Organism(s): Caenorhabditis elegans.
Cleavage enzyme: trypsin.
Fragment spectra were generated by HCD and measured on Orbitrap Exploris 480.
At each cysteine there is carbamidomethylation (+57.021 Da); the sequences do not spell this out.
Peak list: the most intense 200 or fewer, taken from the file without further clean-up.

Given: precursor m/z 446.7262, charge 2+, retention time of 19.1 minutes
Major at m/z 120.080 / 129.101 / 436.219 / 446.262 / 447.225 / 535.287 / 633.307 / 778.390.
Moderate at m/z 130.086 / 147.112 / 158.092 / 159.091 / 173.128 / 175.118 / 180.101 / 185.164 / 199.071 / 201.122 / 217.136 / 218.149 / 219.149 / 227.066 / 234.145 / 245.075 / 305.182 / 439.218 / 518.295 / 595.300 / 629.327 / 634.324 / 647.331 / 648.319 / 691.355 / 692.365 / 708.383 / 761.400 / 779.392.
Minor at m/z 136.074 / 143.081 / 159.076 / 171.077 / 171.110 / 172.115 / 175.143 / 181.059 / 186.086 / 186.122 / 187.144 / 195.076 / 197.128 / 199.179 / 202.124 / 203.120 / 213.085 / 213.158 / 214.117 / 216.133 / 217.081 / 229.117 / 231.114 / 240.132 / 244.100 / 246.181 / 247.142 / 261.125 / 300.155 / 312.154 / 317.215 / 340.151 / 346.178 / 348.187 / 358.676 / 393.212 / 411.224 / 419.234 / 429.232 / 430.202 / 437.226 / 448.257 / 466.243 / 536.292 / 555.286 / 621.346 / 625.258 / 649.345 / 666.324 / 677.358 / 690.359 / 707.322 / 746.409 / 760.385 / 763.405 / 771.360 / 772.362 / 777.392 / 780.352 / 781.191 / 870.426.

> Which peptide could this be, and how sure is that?
#1 EDIVMASK [very strong, 99%]

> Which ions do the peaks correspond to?
436.22 is y4; 129.10 is y1-H2O; 535.29 is y5; 234.15 is y2; 147.11 is y1; 305.18 is y3; 439.22 is b4-H2O; 130.09 is y1-NH3; 245.08 is b2; 227.07 is b2-H2O; 536.29 is y5 13C; 340.15 is b3-H2O; 216.13 is y2-H2O; 437.23 is y4 13C; 217.08 is a2

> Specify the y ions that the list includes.
y1, y2, y3, y4 and y5.

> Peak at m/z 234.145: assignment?
The peak at m/z 234.145 comes from y2, that is, the last 2 residues (SK), charge 1+.

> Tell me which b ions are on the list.
b2.

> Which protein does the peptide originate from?
PRotein arginine MethylTransferase (prmt-9, O02325), residues 584 to 591.